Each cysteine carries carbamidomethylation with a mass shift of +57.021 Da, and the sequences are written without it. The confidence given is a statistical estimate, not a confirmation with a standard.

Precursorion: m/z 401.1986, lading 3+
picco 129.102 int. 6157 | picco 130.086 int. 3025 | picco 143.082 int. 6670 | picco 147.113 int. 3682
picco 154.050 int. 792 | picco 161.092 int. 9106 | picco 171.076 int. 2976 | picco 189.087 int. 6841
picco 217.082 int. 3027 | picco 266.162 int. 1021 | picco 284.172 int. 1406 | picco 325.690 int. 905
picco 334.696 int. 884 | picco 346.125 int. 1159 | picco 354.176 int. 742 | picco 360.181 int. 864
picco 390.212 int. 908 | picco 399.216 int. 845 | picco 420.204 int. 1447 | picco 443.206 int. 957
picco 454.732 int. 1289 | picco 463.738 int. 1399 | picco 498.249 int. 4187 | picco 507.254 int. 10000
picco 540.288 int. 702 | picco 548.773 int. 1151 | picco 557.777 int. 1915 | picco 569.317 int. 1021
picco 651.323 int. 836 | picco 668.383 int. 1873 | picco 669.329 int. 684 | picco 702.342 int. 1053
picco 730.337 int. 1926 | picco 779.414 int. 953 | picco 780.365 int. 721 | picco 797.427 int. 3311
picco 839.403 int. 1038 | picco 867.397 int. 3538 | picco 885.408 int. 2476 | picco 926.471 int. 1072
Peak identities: 147.113 = y1+ +K, 284.172 = y2+ +H, 569.317 = y4+ +RE, 668.383 = y5+ +V, 334.696 = y5++, 797.427 = y6+ +E, 399.216 = y6++, 926.471 = y7+ +E, 463.738 = y7++, 507.254 = y8++ +S, 557.777 = y9++ +T, 189.087 = b2+ +ST, 129.102 = y1-H2O+, 130.086 = y1-NH3+, 266.162 = y2-H2O+, 325.690 = y5-H2O++, 779.414 = y6-H2O+, 390.212 = y6-H2O++, 454.732 = y7-H2O++, 498.249 = y8-H2O++, 548.773 = y9-H2O++, 171.076 = b2-H2O+, 161.092 = a2+, 217.082 = SE internal, 346.125 = SEE internal
Assignment: STSEEVREHK - firm
Precursor error: +0.4 ppm; Matched intensity: 74%; Cleavages seen: 8 of 9; Protein match: Protein lap4 isoform X1 (LOC113496801, A0A7E5VUW9); Measured neutral mass: 1200.574 Da; Order not shown by the fragments: R7-E8

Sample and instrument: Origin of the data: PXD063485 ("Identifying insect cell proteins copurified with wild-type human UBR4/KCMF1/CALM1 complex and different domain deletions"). The specimen is from Trichoplusia ni. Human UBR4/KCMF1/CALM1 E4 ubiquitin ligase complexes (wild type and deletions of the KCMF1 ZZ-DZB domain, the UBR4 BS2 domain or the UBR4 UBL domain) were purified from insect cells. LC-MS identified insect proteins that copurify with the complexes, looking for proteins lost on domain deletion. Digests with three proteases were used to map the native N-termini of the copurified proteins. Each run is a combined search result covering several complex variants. Recorded for this sample: strain: High Five cells; material: purified recombinant human UBR4/KCMF1/CALM1 complex with copurified insect proteins; extract: HisTrap affinity and size-exclusion purification. Enzyme used for proteolysis: trypsin. The mass spectrometer used was Orbitrap Exploris 480, with HCD as the fragmentation method.